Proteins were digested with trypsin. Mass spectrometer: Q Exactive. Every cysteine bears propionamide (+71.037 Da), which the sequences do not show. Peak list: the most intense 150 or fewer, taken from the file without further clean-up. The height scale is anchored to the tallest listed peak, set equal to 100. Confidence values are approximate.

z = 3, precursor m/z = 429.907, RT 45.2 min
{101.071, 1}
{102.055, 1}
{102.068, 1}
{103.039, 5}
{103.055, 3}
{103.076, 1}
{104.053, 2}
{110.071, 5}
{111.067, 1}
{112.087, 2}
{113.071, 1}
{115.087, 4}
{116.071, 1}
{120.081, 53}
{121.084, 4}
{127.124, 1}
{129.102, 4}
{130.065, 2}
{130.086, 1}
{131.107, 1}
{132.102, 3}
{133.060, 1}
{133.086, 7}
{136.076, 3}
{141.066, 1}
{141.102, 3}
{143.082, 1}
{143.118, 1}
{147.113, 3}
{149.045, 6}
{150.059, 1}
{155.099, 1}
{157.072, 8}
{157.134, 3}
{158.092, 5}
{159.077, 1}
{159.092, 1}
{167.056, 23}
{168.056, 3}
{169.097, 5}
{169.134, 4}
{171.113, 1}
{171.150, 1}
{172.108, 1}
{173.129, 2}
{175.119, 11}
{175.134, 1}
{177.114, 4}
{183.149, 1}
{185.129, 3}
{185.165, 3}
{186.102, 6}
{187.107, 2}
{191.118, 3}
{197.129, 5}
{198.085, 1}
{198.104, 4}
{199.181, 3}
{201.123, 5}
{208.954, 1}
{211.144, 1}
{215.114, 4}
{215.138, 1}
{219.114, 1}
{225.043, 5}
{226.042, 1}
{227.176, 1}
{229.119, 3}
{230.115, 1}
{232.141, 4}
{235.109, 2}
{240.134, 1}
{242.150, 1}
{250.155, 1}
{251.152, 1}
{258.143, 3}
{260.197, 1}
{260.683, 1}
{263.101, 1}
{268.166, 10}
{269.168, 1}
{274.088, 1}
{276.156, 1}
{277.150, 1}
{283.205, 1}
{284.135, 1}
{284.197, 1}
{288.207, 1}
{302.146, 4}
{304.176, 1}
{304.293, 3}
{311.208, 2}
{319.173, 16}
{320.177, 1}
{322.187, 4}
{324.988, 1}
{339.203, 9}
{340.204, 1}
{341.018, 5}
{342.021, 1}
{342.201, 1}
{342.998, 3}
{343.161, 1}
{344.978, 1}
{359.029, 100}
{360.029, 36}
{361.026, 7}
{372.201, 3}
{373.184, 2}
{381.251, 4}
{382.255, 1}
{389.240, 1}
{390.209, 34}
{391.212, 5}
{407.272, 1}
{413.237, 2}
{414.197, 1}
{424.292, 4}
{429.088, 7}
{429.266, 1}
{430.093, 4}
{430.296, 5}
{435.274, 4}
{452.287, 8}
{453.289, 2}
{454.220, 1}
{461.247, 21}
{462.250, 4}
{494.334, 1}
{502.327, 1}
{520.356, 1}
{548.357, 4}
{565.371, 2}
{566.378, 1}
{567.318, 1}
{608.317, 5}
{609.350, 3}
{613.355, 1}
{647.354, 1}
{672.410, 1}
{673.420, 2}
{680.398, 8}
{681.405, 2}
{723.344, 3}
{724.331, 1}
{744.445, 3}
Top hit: APVALLDFAASGR
Certainty: very high
Monoisotopic mass: 1286.6983 Da; Share of listed intensity explained: 46%; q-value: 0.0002; Neutral mass: 1286.699 Da; Order not shown by the fragments: A1-P2
Fragment matches: 175.119 (y1); 232.141 (y2); 319.173 (y3); 390.209 (y4); 461.247 (y5); 608.317 (y6); 723.344 (y7); 169.097 (b2); 268.166 (b3); 339.203 (b4); 452.287 (b5); 565.371 (b6); 680.398 (b7); 158.092 (y1-NH3); 215.114 (y2-NH3); 302.146 (y3-NH3); 372.201 (y4-H2O); 373.184 (y4-NH3); 250.155 (b3-H2O); 141.102 (a2); 311.208 (a4); 424.292 (a5); 115.087 (int AA-CO); 141.066 (int AS-H2O); 143.082 (int AA); 143.118 (int VA-CO); 157.134 (int AL-CO); 159.077 (int AS); 169.134 (int PV-CO); 171.113 (int VA); 185.129 (int AL); 191.118 (int FA-CO); 197.129 (int PV); 199.181 (int LL-CO); 201.123 (int LD-CO); 219.114 (int FA); 227.176 (int LL); 229.119 (int LD); 230.115 (int AAS); 235.109 (int DF-CO); 263.101 (int DF); 284.197 (int VAL); 342.201 (int LLD); 381.251 (int PVAL); 413.237 (int ALLD); 494.334 (int PVALL); 112.087 (immonium R-NH3); 120.081 (immonium F); 121.084 (immonium F isotope); 269.168 (b3 isotope); 320.177 (y3 isotope); 340.204 (b4 isotope); 382.255 (int PVAL isotope); 391.212 (y4 isotope); 453.289 (b5 isotope); 462.250 (y5 isotope); 566.378 (b6 isotope); 681.405 (b7 isotope)